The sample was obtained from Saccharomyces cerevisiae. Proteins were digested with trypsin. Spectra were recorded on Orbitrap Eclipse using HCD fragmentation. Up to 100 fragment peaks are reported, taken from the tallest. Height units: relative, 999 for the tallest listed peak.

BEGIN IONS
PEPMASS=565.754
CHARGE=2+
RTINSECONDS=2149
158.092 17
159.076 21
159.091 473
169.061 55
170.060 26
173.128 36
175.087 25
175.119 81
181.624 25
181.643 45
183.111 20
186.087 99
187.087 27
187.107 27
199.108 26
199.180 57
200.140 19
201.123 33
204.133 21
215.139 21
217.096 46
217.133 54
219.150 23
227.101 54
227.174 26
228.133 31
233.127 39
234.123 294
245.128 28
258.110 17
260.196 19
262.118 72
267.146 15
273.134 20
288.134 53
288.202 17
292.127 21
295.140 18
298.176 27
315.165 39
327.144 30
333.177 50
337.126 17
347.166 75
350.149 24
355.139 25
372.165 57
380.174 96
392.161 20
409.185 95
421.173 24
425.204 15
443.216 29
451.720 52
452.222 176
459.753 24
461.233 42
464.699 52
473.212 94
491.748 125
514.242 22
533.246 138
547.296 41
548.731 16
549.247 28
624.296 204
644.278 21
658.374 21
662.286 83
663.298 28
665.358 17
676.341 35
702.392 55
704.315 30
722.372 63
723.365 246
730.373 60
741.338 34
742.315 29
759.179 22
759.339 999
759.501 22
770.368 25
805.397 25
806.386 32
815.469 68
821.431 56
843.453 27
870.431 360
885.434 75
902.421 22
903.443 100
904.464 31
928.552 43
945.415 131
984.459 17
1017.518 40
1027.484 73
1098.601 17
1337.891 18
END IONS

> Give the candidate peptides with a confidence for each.
ANWPEWGDR (99%)

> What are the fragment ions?
a2 (158.092) | imm(W) (159.091) | b2-NH3 (169.061) | y1 (175.119) | b2 (186.087) | y3 (347.166) | b3-NH3 (355.139) | b3 (372.165) | y6++ (380.174) | y7-NH3++ (464.699) | y7++ (473.212) | y4 (533.246) | y5-H2O (644.278) | y5 (662.286) | y6-NH3 (742.315) | y6 (759.339) | y7 (945.415)

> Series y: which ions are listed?
y1, y3, y4, y5, y6 and y7.

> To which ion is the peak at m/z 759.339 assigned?
What appears at m/z 759.339 is y6, namely the last 6 residues (PEWGDR), charge 1+.

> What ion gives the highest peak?
Peak m/z 759.339 -> y6: the last 6 residues (PEWGDR), charge 1+.